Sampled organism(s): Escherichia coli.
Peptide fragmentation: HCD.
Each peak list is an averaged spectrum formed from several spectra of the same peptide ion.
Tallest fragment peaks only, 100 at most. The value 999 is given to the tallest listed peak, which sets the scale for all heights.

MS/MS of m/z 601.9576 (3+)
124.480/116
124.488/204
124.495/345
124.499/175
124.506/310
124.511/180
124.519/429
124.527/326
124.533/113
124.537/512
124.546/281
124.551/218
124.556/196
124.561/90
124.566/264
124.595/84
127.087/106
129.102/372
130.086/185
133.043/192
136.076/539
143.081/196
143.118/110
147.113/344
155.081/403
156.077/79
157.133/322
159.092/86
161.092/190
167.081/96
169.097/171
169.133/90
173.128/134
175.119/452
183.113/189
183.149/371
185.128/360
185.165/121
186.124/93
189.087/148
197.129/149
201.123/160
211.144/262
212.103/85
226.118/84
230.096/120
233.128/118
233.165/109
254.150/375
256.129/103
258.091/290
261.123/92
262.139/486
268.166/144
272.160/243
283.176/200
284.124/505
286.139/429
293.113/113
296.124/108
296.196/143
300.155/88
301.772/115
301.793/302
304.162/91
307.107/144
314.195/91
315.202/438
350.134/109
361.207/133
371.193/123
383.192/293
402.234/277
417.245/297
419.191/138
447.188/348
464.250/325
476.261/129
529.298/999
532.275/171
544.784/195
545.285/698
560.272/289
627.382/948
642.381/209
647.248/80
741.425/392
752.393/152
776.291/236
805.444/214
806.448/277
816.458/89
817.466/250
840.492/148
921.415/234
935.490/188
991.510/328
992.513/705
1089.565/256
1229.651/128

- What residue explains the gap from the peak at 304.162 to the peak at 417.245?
  The difference is 113.083, which corresponds to leucine or isoleucine (L/I), residue mass 113.084.

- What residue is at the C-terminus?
  R, that is, arginine.

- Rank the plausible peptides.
  STPC[+57.0215]EPYEVNPILER
Certainty: almost certain, 99%

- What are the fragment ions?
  [(133.043, "imm(C(cam))"), (136.076, "imm(Y)"), (161.092, "a2"), (175.119, "y1"), (189.087, "b2"), (286.139, "b3"), (304.162, "y2"), (314.195, "y5(2+)"), (417.245, "y3"), (476.261, "y8-H2O(2+)"), (627.382, "y5"), (741.425, "y6"), (840.492, "y7"), (1229.651, "y10")]

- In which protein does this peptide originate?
  Citrate synthase (gltA, P0ABH7), residues 204 to 218.